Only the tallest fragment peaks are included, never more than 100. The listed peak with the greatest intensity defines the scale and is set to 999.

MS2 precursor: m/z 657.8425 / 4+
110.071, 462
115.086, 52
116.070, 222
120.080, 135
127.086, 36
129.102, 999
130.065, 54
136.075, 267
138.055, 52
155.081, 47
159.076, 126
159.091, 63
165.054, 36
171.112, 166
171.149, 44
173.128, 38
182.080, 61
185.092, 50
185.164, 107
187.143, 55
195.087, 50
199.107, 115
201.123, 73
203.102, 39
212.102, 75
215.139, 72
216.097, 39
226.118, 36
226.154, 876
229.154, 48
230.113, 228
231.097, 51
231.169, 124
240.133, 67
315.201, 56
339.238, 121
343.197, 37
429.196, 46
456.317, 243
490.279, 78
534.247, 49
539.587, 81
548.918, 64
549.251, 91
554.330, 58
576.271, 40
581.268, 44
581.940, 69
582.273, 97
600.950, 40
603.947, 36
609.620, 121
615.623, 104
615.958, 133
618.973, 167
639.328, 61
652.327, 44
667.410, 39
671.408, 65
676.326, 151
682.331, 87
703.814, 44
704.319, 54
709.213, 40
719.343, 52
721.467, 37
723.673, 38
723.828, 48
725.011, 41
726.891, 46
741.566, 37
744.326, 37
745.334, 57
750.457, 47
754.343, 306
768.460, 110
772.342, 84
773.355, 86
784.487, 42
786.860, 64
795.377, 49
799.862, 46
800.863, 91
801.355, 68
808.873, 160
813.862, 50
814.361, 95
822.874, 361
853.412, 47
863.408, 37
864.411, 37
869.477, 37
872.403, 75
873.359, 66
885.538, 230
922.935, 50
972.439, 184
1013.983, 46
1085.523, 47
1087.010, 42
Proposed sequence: TPTEKDEYACRVNHVTLSQPKIV
Confidence: 99%
Modifications: none
Chemical formula: C114H186N32O37S
Monoisotopic mass: 2627.3377 Da
Intensity explained: 37%
Bonds covered: 11 of 22
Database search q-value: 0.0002
Source protein: Beta-2-microglobulin (B2M, P61769)
Location: 91-113
Residues the ladder does not order: T1-P2, T3-E4, K5-E7, Y8-N13, P20-K21, I22-V23
Assignments: 110.07 (imm. H) | 136.08 (imm. Y) | 171.11 (a2) | 199.11 (b2) | 231.17 (y2) | 339.24 (int(PKI)) | 429.20 (b4) | 456.32 (y4) | 548.92 (b14 3+) | 549.25 (b14 3+ 13C) | 581.94 (b15 3+) | 582.27 (b15 3+ 13C) | 615.62 (b16 3+) | 615.96 (b16 3+ 13C) | 671.41 (y6) | 682.33 (b18 3+) | 725.01 (b19 3+) | 745.33 (b13-H2O 2+) | 754.34 (b13 2+) | 784.49 (y7) | 801.36 (b7) | 813.86 (b14-H2O 2+) | 814.36 (b14-NH3 2+) | 822.87 (b14 2+) | 863.41 (b15-H2O 2+) | 872.40 (b15 2+) | 885.54 (y8) | 922.94 (b16 2+) | 1013.98 (b18-H2O 2+) | 1087.01 (b19 2+)

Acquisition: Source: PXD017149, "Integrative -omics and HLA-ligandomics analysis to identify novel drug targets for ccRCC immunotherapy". Source species: Homo sapiens. Recorded for this sample: material: tumor tissue; clinical group: clear cell renal cell carcinoma; extract: HLA class II peptides (Tü39 and L243 immunoprecipitation). Protease treatment was omitted before the peptides were measured. Which instrument and fragmentation? LTQ Orbitrap and HCD.